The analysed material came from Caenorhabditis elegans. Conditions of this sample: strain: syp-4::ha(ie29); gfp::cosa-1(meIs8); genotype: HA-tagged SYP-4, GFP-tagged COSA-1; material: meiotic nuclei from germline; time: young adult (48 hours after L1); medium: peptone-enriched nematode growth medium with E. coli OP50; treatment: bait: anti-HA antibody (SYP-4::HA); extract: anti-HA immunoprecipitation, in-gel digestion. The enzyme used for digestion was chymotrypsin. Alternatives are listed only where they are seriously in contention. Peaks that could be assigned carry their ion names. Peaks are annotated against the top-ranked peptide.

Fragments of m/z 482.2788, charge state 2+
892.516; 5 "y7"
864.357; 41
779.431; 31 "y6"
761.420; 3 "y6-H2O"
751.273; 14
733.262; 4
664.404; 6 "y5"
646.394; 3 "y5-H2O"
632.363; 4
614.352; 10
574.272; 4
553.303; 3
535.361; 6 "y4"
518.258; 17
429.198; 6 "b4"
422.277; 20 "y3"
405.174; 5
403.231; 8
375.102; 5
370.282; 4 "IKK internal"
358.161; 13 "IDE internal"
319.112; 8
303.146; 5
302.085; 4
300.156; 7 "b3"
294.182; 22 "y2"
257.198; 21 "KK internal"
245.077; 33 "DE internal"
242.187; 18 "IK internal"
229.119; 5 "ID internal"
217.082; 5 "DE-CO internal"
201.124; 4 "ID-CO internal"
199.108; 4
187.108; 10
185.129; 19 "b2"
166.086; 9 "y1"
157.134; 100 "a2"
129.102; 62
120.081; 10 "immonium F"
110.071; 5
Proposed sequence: AIDEIKKF (almost certain)
Modified residues: none | Formula: C45H74N10O13 | Precursor mass error: -0.7 ppm | Matched intensity: 62% | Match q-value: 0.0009 | Source protein: Large ribosomal subunit protein eL31 (rpl-31, Q9U332) | Position in protein: 41-48 | Precursor neutral mass: 962.543 Da